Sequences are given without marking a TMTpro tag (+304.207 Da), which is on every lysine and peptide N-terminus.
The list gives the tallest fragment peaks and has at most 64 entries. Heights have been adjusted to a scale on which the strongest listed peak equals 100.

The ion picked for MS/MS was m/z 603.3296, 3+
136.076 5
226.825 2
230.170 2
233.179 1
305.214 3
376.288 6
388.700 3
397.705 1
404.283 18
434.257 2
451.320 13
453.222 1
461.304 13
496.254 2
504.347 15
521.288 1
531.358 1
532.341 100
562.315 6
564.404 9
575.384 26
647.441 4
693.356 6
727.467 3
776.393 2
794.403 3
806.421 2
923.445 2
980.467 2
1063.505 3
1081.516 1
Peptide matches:
* EQMTEGTYLK	99%
Modified residues: only the fixed ones; Elemental formula: C67[13C]14H132N14[15N]4O25S; Calculated mass: 1806.9683 Da; Bonds covered: 9 of 9; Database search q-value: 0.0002; Organism: Bdellovibrio bacteriovorus; Observed mass: 1806.967 Da
Peaks accounted for: 451.320 (y_1+), 564.404 (y_2+), 562.315 (b_2+), 693.356 (b_3+), 136.076 (Y immonium), 305.214 (intact tag), 794.403 (b_4+), 1063.505 (b_7-H2O+), 727.467 (y_3+), 434.257 (b_1+), 923.445 (b_5+), 980.467 (b_6+), 776.393 (b_4-H2O+), 1081.516 (b_7+)

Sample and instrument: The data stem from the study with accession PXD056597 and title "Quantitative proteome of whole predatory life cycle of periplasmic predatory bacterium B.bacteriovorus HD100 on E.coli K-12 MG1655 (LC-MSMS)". The sample originates from Bdellovibrio bacteriovorus HD100. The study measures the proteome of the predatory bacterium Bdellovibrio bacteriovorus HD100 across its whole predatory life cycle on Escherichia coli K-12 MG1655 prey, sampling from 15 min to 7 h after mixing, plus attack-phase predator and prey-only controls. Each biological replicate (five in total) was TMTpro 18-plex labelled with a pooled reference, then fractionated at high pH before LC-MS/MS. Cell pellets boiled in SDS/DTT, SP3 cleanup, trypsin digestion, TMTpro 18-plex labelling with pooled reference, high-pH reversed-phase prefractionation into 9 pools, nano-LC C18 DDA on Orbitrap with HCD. Sample conditions: strain: HD100 and K-12 MG1655; material: cell pellet; genotype: wild type; medium: Ca/HEPES buffer. Enzymatic digestion was performed using trypsin. For these measurements the instrument was Orbitrap Fusion Lumos.